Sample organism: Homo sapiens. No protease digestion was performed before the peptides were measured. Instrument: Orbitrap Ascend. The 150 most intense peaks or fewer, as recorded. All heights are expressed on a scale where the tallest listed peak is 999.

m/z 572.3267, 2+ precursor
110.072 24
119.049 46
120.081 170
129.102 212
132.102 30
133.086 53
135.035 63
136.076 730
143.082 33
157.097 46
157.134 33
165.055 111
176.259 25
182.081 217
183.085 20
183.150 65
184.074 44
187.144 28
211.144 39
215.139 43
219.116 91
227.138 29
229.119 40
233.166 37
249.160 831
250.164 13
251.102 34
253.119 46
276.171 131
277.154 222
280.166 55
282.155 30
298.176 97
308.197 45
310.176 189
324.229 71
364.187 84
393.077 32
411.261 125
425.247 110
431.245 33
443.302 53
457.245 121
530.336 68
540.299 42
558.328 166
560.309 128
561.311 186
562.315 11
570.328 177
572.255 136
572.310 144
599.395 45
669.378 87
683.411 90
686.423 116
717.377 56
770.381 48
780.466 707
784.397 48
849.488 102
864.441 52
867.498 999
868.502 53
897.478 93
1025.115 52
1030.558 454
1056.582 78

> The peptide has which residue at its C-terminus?
Y, that is, tyrosine.

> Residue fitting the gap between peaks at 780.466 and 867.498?
The two peaks differ by 87.032; this matches serine (S), residue mass 87.032.

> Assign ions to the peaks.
{"182.081": "y1 +Y", "310.176": "y2 +K", "457.245": "y3 +F", "570.328": "y4 +L", "683.411": "y5 +L", "780.466": "y6 +P", "867.498": "y7 +S", "1030.558": "y8 +Y", "277.154": "b2 +IY", "364.187": "b3 +S", "849.488": "y7-H2O", "425.247": "y7-H2O^2", "249.160": "a2", "183.150": "int(PL-CO)", "211.144": "int(PL)", "251.102": "int(YS)", "276.171": "int(FK)", "280.166": "int(SPL-H2O)", "298.176": "int(SPL)", "324.229": "int(PLL)", "411.261": "int(SPLL)", "599.395": "int(PLLFK)", "120.081": "imm. F", "136.076": "imm. Y", "183.085": "y1 13C", "250.164": "a2 13C", "868.502": "y7 13C"}

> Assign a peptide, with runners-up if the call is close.
IYSPLLFKY
Posterior probability: 0.99
Other possibilities: none found

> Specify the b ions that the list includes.
b2 and b3.

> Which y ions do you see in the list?
y1, y2, y3, y4, y5, y6, y7 and y8.

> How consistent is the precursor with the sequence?
Theory gives m/z 572.3261; the error is then +1.1 ppm.